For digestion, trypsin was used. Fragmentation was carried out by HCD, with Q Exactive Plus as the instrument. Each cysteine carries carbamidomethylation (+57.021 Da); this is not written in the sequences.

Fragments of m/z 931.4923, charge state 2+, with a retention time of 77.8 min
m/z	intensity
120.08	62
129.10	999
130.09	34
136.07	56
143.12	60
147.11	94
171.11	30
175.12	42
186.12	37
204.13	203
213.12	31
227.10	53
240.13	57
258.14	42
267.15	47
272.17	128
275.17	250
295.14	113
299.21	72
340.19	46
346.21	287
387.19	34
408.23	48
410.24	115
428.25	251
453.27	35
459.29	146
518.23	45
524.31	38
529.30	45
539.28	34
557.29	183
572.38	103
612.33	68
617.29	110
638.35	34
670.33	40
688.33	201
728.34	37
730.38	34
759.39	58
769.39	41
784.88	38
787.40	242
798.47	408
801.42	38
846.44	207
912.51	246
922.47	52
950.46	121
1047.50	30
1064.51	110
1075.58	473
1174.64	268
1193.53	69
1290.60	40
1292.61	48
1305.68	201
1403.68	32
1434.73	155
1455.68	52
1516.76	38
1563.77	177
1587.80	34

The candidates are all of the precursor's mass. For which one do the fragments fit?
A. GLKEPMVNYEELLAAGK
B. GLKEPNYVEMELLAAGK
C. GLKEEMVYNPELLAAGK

C. b and y ions with a match: 16 for A, 17 for B and 26 for C.

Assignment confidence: 0.99
Assigned peaks: y1+ at 147.11 | y2+ at 204.13 | y3+ at 275.17 | y4+ at 346.21 | y5+ at 459.29 | y6+ at 572.38 | y8+ at 798.47 | y9+ at 912.51 | y10+ at 1075.58 | y11+ at 1174.64 | y12+ at 1305.68 | y13+ at 1434.73 | y14+ at 1563.77 | y15++ at 846.44 | b2+ at 171.11 | b3+ at 299.21 | b4+ at 428.25 | b5+ at 557.29 | b6+ at 688.33 | b7+ at 787.40 | b8+ at 950.46 | b9+ at 1064.51 | b11+ at 1290.60 | b12+ at 1403.68 | b13+ at 1516.76 | b14+ at 1587.80 | y1-H2O+ at 129.10 | y1-NH3+ at 130.09 | y2-H2O+ at 186.12 | y3-NH3+ at 258.14 | b4-H2O+ at 410.24 | b5-H2O+ at 539.28 | b6-H2O+ at 670.33 | b7-H2O+ at 769.39 | a2+ at 143.12 | a5+ at 529.30 | a8+ at 922.47 | PE internal at 227.10 | PEL internal at 340.19 | KEE internal at 387.19 | PELL internal at 453.27 | KEEM internal at 518.23 | PELLA internal at 524.31 | Imm-Y at 136.07